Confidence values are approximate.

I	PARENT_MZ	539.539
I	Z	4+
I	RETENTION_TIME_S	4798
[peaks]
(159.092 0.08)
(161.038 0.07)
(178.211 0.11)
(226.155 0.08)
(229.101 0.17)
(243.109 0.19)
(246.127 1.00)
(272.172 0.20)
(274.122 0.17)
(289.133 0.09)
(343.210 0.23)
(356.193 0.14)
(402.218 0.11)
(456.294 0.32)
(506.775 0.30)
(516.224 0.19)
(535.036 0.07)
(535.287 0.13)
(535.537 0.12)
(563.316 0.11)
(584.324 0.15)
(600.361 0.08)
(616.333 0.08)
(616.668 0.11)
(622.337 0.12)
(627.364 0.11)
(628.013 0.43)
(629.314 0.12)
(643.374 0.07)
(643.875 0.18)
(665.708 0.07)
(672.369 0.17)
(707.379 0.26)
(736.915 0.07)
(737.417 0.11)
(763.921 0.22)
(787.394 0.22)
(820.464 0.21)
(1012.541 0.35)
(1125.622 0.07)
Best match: TKDLGNLQAASWRLQNPSR
Assignment confidence: 0.60
Neutral mass: 2154.127 Da
Interpreted peaks: 159.092 Imm-W | 356.193 int NLQ | 506.775 b10 2+ | 535.036 precursor-H2O 4+ | 535.287 precursor-NH3 4+ | 535.537 precursor-NH3 4+ isotope | 629.314 b6 | 707.379 y12 2+ | 763.921 y13 2+ | 1012.541 b10

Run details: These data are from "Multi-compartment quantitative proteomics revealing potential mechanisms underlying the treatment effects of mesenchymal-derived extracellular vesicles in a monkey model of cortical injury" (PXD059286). The biological material was derived from Macaca mulatta. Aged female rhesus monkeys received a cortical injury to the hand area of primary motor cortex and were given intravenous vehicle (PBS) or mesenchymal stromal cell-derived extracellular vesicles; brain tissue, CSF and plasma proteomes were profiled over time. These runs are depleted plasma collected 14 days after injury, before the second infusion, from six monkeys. Sample conditions: material: depleted plasma; health: cortical injury of primary motor cortex; time: 14 days after injury (before second infusion). The protein sample was treated with trypsin for digestion. Precursors were fragmented using HCD; instrument: Orbitrap Fusion Lumos.